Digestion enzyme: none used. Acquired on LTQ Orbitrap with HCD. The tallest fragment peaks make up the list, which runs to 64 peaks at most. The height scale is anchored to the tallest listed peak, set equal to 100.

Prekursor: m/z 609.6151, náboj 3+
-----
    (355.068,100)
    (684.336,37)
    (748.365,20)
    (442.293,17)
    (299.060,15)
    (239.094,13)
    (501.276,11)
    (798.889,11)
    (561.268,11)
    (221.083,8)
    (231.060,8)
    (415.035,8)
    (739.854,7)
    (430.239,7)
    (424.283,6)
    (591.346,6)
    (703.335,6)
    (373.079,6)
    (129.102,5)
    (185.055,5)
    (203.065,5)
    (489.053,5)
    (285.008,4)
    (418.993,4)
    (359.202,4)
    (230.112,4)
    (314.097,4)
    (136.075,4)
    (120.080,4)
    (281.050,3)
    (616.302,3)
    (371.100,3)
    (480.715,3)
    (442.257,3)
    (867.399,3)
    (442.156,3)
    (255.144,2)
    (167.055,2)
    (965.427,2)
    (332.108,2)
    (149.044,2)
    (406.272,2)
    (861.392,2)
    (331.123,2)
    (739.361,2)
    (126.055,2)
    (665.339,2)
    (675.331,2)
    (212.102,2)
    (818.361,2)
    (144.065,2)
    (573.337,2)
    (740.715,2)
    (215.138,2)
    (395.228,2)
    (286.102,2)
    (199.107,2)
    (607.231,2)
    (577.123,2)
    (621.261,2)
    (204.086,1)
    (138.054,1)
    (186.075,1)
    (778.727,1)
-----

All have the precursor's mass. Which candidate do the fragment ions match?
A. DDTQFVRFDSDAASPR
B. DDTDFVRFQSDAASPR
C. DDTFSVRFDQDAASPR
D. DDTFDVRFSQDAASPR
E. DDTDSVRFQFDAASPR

Answer: A
Matched b and y ions by option: 14 for A, 9 for B, 8 for C, 8 for D and 8 for E.

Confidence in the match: 0.99
Labelled peaks: 684.34 = y12^2, 748.37 = y13^2, 501.28 = y5, 798.89 = y14^2, 561.27 = y10^2, 231.06 = b2, 739.85 = y13-NH3^2, 430.24 = y4, 703.34 = y7, 203.07 = a2, 359.20 = y3, 230.11 = int AAS, 314.10 = b3-H2O, 120.08 = imm F, 616.30 = y6, 442.16 = b4-H2O, 255.14 = y2-NH3, 965.43 = y9, 332.11 = b3, 739.36 = y13-H2O^2, 675.33 = y12-H2O^2, 212.10 = int AAS-H2O, 818.36 = y8, 607.23 = b5